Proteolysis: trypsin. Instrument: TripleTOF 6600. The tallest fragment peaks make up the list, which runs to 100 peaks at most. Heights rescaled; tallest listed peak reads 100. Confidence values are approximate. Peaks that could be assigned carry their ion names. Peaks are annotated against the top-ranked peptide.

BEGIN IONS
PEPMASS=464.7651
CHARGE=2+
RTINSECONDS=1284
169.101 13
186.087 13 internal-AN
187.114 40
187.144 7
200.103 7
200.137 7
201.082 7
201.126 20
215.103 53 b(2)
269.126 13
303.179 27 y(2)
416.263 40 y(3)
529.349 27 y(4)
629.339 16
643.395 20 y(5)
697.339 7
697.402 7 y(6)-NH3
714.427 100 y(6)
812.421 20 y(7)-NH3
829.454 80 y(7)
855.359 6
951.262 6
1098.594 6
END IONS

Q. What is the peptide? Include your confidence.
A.
1) VDANLIQR, probability 0.99

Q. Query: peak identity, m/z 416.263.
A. The peak at m/z 416.263 belongs to y(3), i.e. the last 3 residues (IQR), charge 1+.

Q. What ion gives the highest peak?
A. m/z 714.427 is due to y(6), that is, the last 6 residues (ANLIQR), charge 1+.